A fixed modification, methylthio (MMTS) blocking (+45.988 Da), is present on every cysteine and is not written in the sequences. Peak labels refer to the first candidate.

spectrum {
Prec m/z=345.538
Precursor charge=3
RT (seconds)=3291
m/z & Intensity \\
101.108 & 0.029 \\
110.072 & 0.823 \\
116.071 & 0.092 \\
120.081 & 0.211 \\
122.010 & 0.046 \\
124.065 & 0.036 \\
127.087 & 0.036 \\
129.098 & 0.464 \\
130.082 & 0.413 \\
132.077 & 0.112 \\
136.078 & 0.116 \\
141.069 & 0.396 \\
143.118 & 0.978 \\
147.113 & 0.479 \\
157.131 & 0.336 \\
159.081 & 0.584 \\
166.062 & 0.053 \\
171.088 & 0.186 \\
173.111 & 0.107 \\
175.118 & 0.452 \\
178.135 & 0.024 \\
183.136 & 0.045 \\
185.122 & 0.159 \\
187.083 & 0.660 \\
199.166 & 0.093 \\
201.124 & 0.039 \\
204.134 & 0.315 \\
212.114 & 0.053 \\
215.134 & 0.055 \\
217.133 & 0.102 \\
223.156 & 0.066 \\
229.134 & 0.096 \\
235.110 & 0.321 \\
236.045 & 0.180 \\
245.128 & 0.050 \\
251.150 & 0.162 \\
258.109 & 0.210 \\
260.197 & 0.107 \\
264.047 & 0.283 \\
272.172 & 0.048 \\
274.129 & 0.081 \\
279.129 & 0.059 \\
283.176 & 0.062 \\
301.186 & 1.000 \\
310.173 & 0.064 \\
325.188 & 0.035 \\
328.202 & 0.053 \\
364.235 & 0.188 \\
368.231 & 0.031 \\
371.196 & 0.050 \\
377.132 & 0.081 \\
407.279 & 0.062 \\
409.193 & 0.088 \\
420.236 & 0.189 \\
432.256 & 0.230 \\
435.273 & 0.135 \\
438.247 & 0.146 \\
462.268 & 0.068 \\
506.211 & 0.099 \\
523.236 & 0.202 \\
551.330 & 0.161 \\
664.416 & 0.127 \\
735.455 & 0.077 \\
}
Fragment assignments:
- y1, 147.113
- y2, 204.134
- y3, 301.186
- y4, 438.247
- y5, 551.330
- y6, 664.416
- y7, 735.455
- y7²⁺, 368.231
- b4, 371.196
- y3-H2O, 283.176
- y4-H2O, 420.236
- a2, 157.131
- int. ADA, 258.109
- int. LLH, 364.235
- int. ALLH, 435.273
- imm K, 101.108
- imm H, 110.072
Hits:
- IADALLHPGK - very high
Molecular formula: C47H79N13O13
Calculated mass: 1033.5920 Da
Bonds covered: 7 of 9
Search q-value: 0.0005

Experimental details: The biological source of the sample is Campylobacter jejuni subsp. jejuni 81116. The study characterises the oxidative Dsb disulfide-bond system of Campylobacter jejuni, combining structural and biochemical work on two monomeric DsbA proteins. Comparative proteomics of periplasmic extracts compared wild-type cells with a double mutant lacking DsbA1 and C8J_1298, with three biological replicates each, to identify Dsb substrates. Sample conditions: strain: 81116; genome: CP000814; material: cells; extract: periplasmic proteins (osmotic shock, TCA precipitation); medium: BHI with 5% fetal bovine serum; time: 16-18 h; setting: microaerobic, 37 °C. Proteins were cut into peptides with trypsin. Source instrument: Q Exactive.